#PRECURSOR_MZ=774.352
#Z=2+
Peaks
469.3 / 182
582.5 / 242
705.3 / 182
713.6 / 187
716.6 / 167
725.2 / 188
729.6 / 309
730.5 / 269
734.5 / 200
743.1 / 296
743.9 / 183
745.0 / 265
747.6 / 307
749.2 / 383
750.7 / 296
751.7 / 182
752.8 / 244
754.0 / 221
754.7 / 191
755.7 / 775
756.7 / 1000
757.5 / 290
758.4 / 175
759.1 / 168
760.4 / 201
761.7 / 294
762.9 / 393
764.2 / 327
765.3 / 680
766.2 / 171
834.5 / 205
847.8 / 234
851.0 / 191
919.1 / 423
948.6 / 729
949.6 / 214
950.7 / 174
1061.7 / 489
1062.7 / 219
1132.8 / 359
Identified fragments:
* 705.3 = y6
* 834.5 = y7
* 948.6 = y8
* 1061.7 = y9
* 1132.8 = y10
* 469.3 = b6-H2O
* 582.5 = b7-H2O
* 765.3 = precursor-H2O++
* 949.6 = y8 iso1
* 1062.7 = y9 iso1
Leading candidate: EGGTAALNEEDSAQR [good, 90%]
PTMs: none
Elemental formula: C60H98N20O28
Share of listed intensity explained: 29%
Bond coverage: 5 of 14
Measured neutral mass: 1546.689 Da
Residues whose order the peaks leave open: E1-A5, E10-R15

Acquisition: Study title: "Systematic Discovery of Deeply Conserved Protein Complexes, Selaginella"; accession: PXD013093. The sample was sourced from Selaginella moellendorffii. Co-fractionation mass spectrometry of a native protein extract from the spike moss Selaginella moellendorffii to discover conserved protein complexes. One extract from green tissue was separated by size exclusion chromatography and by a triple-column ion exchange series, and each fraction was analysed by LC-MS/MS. The sample: run type: fraction series; material: green tissue; extract: native protein extract, size exclusion chromatography; fraction: SEC fraction 05. Enzyme used for proteolysis: trypsin. Spectra from Orbitrap Fusion Lumos. MS2 resolution: low (0.5 m/z tolerance).